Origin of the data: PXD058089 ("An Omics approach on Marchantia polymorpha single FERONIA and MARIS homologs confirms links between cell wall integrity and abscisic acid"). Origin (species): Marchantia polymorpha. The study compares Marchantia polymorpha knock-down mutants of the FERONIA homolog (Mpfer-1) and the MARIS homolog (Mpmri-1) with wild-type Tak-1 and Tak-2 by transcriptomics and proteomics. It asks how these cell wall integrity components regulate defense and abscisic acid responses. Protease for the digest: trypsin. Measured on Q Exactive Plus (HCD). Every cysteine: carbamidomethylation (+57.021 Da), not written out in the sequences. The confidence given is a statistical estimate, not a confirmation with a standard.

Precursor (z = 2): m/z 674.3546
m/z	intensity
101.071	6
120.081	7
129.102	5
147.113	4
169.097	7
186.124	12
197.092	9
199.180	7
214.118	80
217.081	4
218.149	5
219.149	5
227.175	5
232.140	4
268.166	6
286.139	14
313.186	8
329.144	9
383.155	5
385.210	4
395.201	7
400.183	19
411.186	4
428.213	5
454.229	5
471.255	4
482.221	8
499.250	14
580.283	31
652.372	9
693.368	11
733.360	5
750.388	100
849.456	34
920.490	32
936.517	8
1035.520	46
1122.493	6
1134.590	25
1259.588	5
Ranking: {"VNVDAVGLGQYGR": "99%"}
Modifications: none | Chemical formula: C58H94N18O19 | Monoisotopic mass: 1346.6943 Da | Precursor mass error: +0.3 ppm | Explained intensity: 84% | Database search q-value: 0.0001 | Species: Marchantia polymorpha | Neutral mass: 1346.695 Da | Residues the ladder does not order: V1-N2, G9-Q10, G12-R13
Interpreted peaks: y2 (232.140), y3 (395.201), y5 (580.283), y6 (693.368), y7 (750.388), y8 (849.456), y9 (920.490), y10 (1035.520), y11 (1134.590), b2 (214.118), b3 (313.186), b4 (428.213), b5 (499.250), y7-NH3 (733.360), b2-NH3 (197.092), b4-NH3 (411.186), b5-NH3 (482.221), a2 (186.124), a5 (471.255), int. VDA (286.139), int. NVD (329.144), int. VDAV (385.210), int. NVDA (400.183), immonium Q (101.071)